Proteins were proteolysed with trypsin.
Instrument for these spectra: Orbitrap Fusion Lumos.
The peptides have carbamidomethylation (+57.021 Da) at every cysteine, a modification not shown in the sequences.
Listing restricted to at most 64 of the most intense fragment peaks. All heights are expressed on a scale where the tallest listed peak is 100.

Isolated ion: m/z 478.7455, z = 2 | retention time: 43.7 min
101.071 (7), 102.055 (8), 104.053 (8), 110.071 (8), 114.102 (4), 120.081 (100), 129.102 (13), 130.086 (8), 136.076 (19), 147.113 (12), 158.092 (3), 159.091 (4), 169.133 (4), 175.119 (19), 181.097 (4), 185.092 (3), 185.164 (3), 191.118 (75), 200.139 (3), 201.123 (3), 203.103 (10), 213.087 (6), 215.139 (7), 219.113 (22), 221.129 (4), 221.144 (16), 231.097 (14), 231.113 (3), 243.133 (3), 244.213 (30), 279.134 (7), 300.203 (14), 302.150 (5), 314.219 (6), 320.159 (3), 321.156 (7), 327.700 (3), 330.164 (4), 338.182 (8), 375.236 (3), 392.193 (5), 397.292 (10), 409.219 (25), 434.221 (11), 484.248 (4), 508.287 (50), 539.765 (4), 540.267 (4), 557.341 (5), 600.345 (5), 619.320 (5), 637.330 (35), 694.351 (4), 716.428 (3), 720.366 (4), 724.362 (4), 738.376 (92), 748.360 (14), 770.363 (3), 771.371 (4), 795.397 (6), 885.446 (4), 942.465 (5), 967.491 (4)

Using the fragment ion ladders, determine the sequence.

Precursor: m/z 478.7455; charge: 2+; neutral mass: 955.476 Da.

The y ladder begins at 19.018 (water plus a proton) and is read from the C-terminus:
y1 175.119: +156.101 = R
y2 338.182: +163.063 = Y
y3 409.219: +71.037 = A
y4 508.287: +99.068 = V
y5 637.330: +129.043 = E
y6 738.376: +101.046 = T
y7 885.446: +147.070 = F
The whole peptide (MH+) lies 71.04 above the last y ion, matching A

From a start of one proton (1.007), the b ions read from the N-terminal end:
b2 219.113: +218.106 = maybe A + F; order not shown
b3 320.159: +101.046 = T

The matching peptide is AFTEVAYR; 955.476 Da is its calculated mass.

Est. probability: 0.99
Ions assigned: y1 = 175.12, y2 = 338.18, y3 = 409.22, y4 = 508.29, y5 = 637.33, y6 = 738.38, y7 = 885.45, b2 = 219.11, b3 = 320.16, y1-NH3 = 158.09, y2-NH3 = 321.16, y3-NH3 = 392.19, y6-H2O = 720.37, y7-H2O 2+ = 434.22, b3-H2O = 302.15, a2 = 191.12, int TE-CO = 203.10, int TE-H2O = 213.09, int TE = 231.10, int TEV = 330.16, imm(E) = 102.06, imm(F) = 120.08, imm(Y) = 136.08